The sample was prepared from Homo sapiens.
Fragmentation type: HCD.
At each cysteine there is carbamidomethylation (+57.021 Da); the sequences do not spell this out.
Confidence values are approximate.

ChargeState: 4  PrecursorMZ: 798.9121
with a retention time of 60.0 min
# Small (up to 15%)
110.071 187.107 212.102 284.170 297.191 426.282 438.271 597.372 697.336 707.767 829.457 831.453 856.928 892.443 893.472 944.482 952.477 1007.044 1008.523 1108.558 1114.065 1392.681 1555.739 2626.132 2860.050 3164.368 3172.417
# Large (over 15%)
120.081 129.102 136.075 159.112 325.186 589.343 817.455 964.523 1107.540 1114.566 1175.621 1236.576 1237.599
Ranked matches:
* RLGVYIDFPGGILSFYGVEYDSM[Oxidation]TLVHK [90%]
Modified residues: oxidation on M23; Molecular formula: C149H222N34O42S; Monoisotopic mass: 3191.6002 Da; Mass error: +6.0 ppm; Source protein: Tripartite motif-containing protein 16-like protein (TRIM16L, Q309B1); Residues: 278-305
Matched peaks: 284.170 y2, 597.372 y5, 426.282 b4, 589.343 b5, 817.455 b7, 964.523 b8, 1175.621 b11, 129.102 y1-H2O, 212.102 internal-PGG, 325.186 internal-PGGI, 438.271 internal-PGGIL, 110.071 immonium H, 120.081 immonium F, 136.075 immonium Y